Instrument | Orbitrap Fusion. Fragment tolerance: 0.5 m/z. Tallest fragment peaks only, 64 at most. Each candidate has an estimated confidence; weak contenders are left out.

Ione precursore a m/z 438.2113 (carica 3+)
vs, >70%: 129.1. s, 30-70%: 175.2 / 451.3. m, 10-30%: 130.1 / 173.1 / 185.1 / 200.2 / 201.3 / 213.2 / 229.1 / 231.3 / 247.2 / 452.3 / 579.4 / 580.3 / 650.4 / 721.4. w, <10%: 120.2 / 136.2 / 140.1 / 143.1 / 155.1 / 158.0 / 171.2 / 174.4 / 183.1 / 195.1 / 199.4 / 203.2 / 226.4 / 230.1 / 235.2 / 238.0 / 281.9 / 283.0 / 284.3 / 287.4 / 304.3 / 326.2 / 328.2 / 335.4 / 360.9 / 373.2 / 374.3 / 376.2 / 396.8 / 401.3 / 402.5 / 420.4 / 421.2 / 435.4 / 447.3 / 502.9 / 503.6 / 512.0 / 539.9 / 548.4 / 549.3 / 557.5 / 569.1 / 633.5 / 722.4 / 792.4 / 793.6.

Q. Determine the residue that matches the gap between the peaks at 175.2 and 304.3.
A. It works out to 129.1, which fits glutamate (E) (residue mass 129.0).

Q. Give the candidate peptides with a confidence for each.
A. IRT[+79.9663]KAAGC[+57.0215]AER
How sure: probable
Close rivals: none close

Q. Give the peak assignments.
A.
ion	m/z
y1	175.2
y2	304.3
b3	451.3
b3 13C	452.3
b4	579.4
b5	650.4
b6	721.4
b6 13C	722.4